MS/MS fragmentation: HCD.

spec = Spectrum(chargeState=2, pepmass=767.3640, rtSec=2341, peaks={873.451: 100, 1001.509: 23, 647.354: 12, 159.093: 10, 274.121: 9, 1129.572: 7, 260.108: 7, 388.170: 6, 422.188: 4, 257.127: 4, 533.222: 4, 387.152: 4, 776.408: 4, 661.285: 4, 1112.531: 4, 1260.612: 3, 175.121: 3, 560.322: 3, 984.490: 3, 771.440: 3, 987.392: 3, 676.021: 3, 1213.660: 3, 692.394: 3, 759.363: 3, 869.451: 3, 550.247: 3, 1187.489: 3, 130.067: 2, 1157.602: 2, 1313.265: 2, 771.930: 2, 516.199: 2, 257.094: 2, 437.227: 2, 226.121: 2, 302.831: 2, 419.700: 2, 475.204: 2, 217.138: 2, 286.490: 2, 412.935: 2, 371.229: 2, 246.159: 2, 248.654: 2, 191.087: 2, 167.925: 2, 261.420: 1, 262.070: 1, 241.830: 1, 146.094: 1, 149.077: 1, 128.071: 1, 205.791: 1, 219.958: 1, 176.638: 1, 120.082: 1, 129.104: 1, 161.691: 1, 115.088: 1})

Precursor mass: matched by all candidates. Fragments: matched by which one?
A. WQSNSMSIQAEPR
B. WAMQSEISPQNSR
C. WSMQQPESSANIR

C
Totals of matched b and y ions: 1 for A, 1 for B and 11 for C.

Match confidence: 99%
Interpreted peaks:
- imm(W), 159.093
- y1, 175.121
- int QP, 226.121
- int QQ, 257.127
- int MQ, 260.108
- b2, 274.121
- b3-H2O, 387.152
- int MQQ, 388.170
- y8^2+, 437.227
- int SMQQ, 475.204
- b4-NH3, 516.199
- b4, 533.222
- y5, 560.322
- y6, 647.354
- b5, 661.285
- y8, 873.451
- y9-NH3, 984.490
- y9, 1001.509
- y10, 1129.572
- y11, 1260.612